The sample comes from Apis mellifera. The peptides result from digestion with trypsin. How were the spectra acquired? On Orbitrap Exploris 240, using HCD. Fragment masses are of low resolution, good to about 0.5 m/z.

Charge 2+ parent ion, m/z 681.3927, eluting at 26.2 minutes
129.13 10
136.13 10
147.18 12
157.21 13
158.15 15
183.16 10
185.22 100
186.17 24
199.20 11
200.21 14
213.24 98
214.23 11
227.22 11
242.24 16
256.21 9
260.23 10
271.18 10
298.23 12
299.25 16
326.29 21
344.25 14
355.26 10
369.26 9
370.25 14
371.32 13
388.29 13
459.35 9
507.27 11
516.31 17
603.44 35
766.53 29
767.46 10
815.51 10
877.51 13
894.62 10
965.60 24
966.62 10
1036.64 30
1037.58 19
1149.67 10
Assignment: VLIAAQYSGAQIK, near certain
Chemical formula: C62H104N16O18 | Theoretical neutral mass: 1360.7715 Da | Error: -0.4 ppm | Matched intensity: 73% | Cleavages seen: 11 of 12 | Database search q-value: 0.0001 | Protein match: Elongation factor 1-gamma (551211, A0A7M7IHB7) | Taxon: Apis mellifera | Neutral mass: 1360.771 Da
Peak assignments:
* 147.18 = y1
* 260.23 = y2
* 388.29 = y3
* 459.35 = y4
* 516.31 = y5
* 603.44 = y6
* 766.53 = y7
* 894.62 = y8
* 965.60 = y9
* 1036.64 = y10
* 1149.67 = y11
* 213.24 = b2
* 326.29 = b3
* 129.13 = y1-H2O
* 242.24 = y2-H2O
* 370.25 = y3-H2O
* 877.51 = y8-NH3
* 185.22 = a2
* 298.23 = a3
* 369.26 = a4
* 136.13 = imm(Y)
* 767.46 = y7+i
* 966.62 = y9+i
* 1037.58 = y10+i